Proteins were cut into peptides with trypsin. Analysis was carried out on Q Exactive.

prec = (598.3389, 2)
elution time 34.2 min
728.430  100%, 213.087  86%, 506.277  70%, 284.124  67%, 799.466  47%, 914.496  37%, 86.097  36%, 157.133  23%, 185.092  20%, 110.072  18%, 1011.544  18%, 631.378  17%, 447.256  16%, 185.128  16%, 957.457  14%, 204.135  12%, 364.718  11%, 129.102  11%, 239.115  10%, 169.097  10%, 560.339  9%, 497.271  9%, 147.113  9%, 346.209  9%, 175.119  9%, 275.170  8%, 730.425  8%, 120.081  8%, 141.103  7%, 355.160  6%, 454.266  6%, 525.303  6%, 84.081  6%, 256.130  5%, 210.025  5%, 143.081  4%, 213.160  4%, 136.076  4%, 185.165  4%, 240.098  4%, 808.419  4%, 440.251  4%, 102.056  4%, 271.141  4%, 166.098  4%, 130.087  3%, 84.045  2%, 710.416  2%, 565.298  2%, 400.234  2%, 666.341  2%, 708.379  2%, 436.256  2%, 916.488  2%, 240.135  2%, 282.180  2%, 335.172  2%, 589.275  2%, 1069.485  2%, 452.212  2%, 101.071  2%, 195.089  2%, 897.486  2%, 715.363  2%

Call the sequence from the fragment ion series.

The precursor ion (m/z 598.3389, charge 2+) has a neutral mass of 1194.663 Da.

y series, read from the C-terminus, starting from water plus a proton (19.018):
y1 147.113: +128.095 = K
y2 204.135: +57.022 = G
y3 275.170: +71.035 = A
y4 346.209: +71.039 = A
y5 447.256: +101.047 = T
y6 560.339: +113.083 = L/I
y7 631.378: +71.039 = A
y8 728.430: +97.052 = P
y9 799.466: +71.036 = A
y10 914.496: +115.030 = D
y11 1011.544: +97.048 = P
From the final y ion to the full peptide (MH+): 184.13 = a gap that may be A + L/I (this step gives no order)

b series | from N-terminus | start H+ (1.007):
b2 185.128: +184.121 = a gap that may be A + L/I (this step gives no order)
b3 282.180: +97.052 = P
b ion 565.298: +283.118 = a gap that may be P + W (this step gives no order)

So far the sequence reads {184.121}PDAPALTAAGK, with masses in place of the unread parts. Any L could be I.

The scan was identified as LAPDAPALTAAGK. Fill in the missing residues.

184.121 = LA (calculated 184.121)
Its calculated mass is 1194.661 Da, and the precursor gives 1194.663.

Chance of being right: 99%
Ions assigned: 84.081: K-NH3 immonium | 86.097: L/I immonium | 129.102: y1-H2O | 130.087: y1-NH3 | 141.103: internal AP-CO | 143.081: internal AA | 147.113: y1 | 157.133: a2 | 169.097: internal AP | 185.092: internal PD-CO | 185.128: b2 | 204.135: y2 | 213.087: internal PD | 240.135: internal APA | 275.170: y3 | 282.180: b3 | 284.124: internal APD | 346.209: y4 | 355.160: internal APDA | 364.718: y8^2 | 400.234: y9^2 | 447.256: y5 | 452.212: internal PDAPA | 454.266: internal PALTA | 497.271: y11-H2O^2 | 506.277: y11^2 | 525.303: internal PALTAA | 560.339: y6 | 565.298: b6 | 631.378: y7 | 710.416: y8-H2O | 728.430: y8 | 799.466: y9 | 914.496: y10 | 1011.544: y11